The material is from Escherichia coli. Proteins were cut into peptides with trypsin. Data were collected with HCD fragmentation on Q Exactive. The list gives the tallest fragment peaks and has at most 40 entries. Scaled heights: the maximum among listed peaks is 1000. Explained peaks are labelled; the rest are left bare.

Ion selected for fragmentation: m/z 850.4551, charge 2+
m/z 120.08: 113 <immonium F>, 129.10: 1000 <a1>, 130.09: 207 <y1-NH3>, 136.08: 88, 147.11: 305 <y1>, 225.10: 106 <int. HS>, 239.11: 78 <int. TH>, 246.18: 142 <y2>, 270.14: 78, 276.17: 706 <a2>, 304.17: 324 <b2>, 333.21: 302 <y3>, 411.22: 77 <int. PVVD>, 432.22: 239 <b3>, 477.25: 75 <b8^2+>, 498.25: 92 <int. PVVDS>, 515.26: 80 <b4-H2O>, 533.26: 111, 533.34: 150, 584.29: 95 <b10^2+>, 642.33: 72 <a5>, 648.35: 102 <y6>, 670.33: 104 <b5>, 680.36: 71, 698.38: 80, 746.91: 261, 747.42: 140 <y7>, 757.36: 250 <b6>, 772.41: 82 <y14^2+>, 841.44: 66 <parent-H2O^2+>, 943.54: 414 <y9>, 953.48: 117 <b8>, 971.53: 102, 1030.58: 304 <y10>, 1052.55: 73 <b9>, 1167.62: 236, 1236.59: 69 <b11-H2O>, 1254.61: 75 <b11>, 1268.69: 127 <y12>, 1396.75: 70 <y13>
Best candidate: [Carbamidomethyl]-VFQTHSPVVDSISVK (prob. 0.80); alternatively something else (prob. 0.20)
Measured neutral mass: 1698.896 Da